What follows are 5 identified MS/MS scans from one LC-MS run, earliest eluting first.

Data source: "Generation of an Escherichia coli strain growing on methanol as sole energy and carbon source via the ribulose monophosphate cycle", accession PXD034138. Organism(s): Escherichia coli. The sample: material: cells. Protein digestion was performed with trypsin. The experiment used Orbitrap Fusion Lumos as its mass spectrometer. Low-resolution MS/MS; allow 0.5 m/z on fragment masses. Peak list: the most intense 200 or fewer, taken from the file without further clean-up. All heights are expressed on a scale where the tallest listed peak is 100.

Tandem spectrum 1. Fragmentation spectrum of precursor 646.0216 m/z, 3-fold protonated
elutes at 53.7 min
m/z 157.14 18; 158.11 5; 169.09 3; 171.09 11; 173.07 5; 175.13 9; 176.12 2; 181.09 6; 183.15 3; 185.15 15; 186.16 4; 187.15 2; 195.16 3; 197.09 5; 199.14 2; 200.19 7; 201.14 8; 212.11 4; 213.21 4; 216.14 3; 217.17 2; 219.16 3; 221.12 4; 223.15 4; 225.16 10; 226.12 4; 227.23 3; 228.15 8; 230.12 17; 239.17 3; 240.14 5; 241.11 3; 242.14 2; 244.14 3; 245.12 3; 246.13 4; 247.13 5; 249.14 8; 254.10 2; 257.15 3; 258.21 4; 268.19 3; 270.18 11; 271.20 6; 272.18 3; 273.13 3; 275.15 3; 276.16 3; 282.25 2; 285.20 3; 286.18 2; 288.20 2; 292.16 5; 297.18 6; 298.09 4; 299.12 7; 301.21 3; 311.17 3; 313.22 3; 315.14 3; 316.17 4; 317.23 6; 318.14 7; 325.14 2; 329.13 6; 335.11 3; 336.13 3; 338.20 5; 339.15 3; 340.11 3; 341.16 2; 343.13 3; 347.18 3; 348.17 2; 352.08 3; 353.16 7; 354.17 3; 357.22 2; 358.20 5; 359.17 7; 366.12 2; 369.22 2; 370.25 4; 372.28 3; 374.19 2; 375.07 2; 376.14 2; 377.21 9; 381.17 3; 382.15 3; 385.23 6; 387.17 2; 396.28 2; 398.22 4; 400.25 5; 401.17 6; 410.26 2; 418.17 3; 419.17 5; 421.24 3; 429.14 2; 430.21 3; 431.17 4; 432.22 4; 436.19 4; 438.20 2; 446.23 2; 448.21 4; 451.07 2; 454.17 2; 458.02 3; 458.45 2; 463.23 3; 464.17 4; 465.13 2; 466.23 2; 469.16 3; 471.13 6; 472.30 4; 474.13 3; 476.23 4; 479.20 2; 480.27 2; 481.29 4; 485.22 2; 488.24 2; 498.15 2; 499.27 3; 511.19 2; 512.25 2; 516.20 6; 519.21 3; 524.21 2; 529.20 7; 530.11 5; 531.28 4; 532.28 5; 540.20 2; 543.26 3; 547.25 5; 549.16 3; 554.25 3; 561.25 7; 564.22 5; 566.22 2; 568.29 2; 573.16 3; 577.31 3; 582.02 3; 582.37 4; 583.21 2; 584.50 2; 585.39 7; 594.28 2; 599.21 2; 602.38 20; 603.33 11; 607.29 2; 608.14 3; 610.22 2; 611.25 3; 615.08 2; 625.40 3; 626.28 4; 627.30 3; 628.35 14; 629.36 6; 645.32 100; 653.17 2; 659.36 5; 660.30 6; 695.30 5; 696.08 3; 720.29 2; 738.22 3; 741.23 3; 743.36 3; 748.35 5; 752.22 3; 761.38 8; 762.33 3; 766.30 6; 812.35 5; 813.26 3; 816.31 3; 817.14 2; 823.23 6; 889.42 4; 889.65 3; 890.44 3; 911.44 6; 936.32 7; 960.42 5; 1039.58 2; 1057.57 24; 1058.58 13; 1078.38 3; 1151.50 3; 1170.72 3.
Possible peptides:
- LATQQSHIPAKTVEDAVK | probable
Matched peaks:
y2 246.13
y3 317.23
y5 561.25
y6 660.30
y7 761.38
y8 889.42
y9 960.42
y10 1057.57
y11 1170.72
b2 185.15
b7 766.30
y2-H2O 228.15
y3-H2O 299.12
a2 157.14
y7 iso1 762.33
y10 iso1 1058.58

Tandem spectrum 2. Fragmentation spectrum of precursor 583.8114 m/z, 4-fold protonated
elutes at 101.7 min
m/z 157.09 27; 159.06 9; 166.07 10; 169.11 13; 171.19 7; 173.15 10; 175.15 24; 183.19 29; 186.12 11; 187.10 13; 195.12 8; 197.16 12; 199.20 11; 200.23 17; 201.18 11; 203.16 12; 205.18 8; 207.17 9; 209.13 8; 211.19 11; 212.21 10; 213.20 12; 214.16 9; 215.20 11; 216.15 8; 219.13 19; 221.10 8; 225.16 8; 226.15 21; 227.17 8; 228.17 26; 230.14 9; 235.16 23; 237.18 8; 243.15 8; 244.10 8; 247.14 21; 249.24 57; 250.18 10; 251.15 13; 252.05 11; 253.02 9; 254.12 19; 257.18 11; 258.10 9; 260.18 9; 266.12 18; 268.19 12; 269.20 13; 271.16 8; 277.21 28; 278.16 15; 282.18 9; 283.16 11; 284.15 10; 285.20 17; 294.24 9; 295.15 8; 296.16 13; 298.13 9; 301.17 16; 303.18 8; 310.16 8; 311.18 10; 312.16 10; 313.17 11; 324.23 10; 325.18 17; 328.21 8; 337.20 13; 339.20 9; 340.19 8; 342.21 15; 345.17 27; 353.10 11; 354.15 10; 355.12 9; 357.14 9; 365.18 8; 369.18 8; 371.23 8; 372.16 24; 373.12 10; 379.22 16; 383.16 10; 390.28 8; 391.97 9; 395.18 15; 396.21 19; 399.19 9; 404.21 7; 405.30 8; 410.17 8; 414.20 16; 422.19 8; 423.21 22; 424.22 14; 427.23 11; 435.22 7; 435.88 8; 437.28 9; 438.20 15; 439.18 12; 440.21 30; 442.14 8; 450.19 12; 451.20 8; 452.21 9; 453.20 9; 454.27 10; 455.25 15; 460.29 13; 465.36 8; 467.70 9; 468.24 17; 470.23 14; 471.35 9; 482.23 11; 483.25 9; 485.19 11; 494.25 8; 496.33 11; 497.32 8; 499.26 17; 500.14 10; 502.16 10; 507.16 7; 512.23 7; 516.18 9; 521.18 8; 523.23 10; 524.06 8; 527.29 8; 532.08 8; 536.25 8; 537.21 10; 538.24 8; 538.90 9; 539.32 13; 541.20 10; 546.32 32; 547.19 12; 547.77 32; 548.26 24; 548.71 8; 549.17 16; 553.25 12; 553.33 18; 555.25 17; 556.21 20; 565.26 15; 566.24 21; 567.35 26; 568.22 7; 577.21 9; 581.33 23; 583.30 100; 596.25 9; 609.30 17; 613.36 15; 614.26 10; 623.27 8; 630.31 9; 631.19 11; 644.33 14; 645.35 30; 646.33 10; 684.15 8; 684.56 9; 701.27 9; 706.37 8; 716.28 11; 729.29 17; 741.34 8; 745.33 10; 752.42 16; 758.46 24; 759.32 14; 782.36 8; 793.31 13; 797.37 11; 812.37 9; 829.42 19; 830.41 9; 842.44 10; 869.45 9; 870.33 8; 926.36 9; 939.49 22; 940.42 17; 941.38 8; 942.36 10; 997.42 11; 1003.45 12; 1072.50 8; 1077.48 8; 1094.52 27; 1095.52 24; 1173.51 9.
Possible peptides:
- KAAIDNAIHQAQELANGFHRK | confident
Matched peaks:
y2 303.18
y3 440.21
y5 644.33
y6 758.46
y7 829.42
b2 200.23
b3 271.16
b5 499.26
b6 613.36
b8 797.37
b11^2+ 567.35
y2-H2O 285.20
y6 iso1 759.32
y7 iso1 830.41

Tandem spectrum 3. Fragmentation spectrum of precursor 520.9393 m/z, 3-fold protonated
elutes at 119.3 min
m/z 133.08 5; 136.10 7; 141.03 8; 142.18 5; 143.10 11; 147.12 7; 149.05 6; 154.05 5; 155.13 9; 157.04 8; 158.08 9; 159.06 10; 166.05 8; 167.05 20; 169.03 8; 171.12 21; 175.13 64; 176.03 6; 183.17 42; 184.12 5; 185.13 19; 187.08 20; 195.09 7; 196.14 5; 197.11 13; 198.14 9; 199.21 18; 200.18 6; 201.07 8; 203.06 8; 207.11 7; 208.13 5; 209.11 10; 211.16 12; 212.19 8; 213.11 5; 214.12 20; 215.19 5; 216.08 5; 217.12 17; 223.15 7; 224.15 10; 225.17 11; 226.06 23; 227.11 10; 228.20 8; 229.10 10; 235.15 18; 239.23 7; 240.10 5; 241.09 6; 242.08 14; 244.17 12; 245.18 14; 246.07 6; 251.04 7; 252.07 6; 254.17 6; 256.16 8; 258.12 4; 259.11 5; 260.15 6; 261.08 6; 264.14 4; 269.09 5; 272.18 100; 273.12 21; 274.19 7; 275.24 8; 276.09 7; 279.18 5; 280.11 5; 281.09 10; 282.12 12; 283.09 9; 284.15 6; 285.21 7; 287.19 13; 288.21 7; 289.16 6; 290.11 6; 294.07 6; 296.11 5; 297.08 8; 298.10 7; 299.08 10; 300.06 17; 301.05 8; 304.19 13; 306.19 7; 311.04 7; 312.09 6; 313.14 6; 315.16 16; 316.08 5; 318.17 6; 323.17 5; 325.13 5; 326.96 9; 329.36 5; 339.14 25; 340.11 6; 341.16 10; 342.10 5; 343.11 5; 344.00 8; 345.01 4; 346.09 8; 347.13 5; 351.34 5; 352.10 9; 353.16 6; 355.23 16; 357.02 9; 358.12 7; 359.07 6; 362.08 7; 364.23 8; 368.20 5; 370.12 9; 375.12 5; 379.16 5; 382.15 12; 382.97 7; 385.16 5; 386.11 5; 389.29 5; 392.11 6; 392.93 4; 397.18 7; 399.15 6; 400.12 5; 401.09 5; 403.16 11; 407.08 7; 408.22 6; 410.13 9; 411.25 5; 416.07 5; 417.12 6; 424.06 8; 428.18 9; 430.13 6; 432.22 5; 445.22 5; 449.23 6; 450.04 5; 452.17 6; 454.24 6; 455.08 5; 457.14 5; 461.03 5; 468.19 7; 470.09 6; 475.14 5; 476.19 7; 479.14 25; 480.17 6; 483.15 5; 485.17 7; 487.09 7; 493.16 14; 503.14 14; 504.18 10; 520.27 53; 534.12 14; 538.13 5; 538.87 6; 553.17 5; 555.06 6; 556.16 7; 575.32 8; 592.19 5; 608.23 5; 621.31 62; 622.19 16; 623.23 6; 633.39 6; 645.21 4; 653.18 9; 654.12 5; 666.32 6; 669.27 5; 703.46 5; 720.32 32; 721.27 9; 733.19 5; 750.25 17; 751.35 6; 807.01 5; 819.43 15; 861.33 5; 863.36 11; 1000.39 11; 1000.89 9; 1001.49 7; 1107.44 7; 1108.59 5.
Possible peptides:
- ADQLGASVVVSMVER | confident
Matched peaks:
y1 175.13
y2 304.19
y3 403.16
y5 621.31
y6 720.32
y7 819.43
b2 187.08
b3 315.16
b4 428.18
b5 485.17
a2 159.06
y1-NH3 or b3^2+ 158.08
a3 or y2-NH3 287.19
y7^2+ or b4-H2O 410.13
y5 iso1 622.19
y6 iso1 721.27

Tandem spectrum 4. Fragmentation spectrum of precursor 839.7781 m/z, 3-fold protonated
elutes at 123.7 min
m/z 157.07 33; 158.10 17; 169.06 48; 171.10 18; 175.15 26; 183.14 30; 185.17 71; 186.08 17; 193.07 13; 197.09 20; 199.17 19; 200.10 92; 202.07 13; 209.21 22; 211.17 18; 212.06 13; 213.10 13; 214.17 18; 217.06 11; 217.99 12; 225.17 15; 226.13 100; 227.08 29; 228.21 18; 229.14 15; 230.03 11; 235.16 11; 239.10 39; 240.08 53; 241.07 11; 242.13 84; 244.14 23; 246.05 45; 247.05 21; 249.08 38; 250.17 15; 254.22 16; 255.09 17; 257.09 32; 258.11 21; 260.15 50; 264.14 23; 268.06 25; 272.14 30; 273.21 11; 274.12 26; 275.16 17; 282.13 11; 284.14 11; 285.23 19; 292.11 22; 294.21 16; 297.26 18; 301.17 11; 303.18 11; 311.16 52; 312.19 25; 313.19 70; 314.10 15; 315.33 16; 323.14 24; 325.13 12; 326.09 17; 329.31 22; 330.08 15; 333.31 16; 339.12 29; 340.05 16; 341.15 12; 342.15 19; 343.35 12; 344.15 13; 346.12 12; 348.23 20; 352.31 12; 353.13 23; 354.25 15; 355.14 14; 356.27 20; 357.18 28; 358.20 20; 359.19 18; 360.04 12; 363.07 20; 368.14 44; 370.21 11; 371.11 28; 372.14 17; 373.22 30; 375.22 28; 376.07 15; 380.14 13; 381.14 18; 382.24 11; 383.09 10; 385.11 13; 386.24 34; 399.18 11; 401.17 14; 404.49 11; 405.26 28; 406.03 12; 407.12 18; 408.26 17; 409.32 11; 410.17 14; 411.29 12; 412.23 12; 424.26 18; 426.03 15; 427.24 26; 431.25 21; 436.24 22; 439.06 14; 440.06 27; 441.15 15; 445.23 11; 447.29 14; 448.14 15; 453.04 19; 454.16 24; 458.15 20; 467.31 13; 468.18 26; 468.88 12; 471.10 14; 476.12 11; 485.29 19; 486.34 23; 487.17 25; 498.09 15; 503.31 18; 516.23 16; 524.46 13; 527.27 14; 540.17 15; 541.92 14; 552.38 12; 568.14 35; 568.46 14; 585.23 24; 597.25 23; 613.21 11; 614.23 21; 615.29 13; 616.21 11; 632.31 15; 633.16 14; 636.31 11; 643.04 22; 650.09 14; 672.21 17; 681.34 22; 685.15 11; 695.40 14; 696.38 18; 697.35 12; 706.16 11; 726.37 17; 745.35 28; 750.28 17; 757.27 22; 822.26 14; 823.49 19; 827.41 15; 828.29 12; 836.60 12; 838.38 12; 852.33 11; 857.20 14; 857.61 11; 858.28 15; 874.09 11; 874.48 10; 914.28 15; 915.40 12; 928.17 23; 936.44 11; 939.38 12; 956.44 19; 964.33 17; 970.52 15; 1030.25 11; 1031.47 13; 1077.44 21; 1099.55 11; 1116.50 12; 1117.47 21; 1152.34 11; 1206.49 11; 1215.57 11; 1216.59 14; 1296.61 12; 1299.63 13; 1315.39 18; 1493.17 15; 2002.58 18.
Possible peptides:
- LAQYIQQVDDKVNQELEKDLK | probable
Matched peaks:
y2 260.15
y3 375.22
y4 503.31
y5 632.31
y6 745.35
y6^2+ 373.22
y7 874.48
y9 1116.50
y10 1215.57
b2 185.17
b3 313.19
b4 476.12
y2-H2O 242.13
b7-H2O 827.41
a2 157.07
a3 285.23

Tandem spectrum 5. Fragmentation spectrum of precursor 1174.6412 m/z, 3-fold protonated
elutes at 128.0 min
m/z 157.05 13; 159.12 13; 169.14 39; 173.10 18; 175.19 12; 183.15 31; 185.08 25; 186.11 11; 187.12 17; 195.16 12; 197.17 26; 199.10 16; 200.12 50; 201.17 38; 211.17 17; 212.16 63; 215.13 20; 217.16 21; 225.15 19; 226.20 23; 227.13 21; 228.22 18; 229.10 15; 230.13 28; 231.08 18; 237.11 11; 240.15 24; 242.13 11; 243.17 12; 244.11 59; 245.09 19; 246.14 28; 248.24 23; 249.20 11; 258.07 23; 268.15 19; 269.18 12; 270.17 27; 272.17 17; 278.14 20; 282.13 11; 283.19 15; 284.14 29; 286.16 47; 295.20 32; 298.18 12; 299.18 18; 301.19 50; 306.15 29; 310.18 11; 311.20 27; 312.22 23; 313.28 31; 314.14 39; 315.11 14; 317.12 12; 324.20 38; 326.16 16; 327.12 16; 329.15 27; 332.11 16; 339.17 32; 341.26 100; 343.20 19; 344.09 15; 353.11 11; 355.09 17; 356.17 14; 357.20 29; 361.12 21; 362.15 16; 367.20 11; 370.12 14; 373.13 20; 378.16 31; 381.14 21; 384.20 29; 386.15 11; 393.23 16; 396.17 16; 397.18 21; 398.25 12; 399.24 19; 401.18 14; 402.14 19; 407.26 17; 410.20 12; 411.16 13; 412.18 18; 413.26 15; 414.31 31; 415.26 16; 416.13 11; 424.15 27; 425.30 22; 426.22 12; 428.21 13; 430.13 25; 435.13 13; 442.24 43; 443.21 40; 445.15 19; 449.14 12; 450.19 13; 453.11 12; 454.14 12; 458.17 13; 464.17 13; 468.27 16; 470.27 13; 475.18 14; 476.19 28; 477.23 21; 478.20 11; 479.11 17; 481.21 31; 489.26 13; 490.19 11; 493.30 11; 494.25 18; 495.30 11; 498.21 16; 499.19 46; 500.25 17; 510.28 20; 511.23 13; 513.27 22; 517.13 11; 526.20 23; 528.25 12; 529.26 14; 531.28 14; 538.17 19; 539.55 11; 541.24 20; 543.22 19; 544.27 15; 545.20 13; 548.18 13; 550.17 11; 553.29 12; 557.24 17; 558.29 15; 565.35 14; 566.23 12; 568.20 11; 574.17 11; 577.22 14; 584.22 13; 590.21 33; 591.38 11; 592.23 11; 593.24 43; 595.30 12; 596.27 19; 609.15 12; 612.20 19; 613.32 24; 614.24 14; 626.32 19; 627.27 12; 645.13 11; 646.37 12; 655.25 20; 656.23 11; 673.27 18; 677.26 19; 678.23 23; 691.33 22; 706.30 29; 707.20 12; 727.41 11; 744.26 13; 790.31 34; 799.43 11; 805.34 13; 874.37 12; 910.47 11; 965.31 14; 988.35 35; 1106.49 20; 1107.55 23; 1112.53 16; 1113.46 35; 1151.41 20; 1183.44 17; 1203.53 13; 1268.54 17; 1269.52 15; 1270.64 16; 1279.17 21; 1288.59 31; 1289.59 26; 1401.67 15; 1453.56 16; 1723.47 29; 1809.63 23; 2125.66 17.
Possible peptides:
- IAKEALTFDDVLLVPAHSTVLPNTADLSTQLTK | probable
Matched peaks:
y2 248.24
y3 361.12
y4 489.26
y5 590.21
y6 677.26
y6^2+ 339.17
y7 790.31
y12 1288.59
y13 1401.67
y31^3+ 1113.46
b2 185.08
b3 313.28
b4 442.24
b5 513.27
b6 626.32
b6^2+ 314.14
b7 727.41
b8 874.37
b11 1203.53
y3-H2O 343.20
y12-H2O 1270.64
b3-H2O 295.20
b4-H2O 424.15
a2 or b3^2+ 157.05
y5 iso1 591.38
y12 iso1 1289.59